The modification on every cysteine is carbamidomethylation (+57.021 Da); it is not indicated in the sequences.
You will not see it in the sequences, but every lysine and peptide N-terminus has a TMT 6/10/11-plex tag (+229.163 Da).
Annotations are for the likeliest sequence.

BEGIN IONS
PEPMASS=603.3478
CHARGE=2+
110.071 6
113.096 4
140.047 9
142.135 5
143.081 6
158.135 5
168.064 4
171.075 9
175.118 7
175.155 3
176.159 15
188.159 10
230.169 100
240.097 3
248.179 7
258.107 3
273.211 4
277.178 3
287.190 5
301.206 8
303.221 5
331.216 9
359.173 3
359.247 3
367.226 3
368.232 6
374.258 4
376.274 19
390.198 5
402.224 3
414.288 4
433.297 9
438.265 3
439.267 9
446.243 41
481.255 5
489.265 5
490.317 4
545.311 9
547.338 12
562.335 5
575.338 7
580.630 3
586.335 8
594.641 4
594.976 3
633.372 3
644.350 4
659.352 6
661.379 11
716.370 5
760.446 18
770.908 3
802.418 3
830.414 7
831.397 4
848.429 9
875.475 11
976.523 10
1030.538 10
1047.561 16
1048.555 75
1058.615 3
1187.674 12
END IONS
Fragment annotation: 376.274 -> y(1) | 490.317 -> y(2) | 547.338 -> y(3) | 661.379 -> y(4) | 760.446 -> y(5) | 875.475 -> y(6) | 331.216 -> b(1) | 446.243 -> b(2) | 545.311 -> b(3) | 659.352 -> b(4) | 716.370 -> b(5) | 830.414 -> b(6) | 359.247 -> y(1)-NH3 | 644.350 -> y(4)-NH3 | 303.221 -> a(1) | 802.418 -> a(6) | 230.169 -> whole tag
Ranked matches:
1) TDVNGNK	0.99
Modified residues: only the fixed ones
Theoretical neutral mass: 1204.6817 Da
Explained intensity: 43%
Bond coverage: 6 of 6
Observed mass: 1204.681 Da

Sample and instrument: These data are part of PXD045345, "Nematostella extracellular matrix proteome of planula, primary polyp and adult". Species of origin: Nematostella vectensis. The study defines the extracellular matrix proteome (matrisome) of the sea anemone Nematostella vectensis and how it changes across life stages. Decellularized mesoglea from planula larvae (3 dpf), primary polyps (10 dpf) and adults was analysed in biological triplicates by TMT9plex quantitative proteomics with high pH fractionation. Sample details: material: decellularized mesoglea (extracellular matrix). Digestion of the proteins employed trypsin. Which instrument? Q Exactive.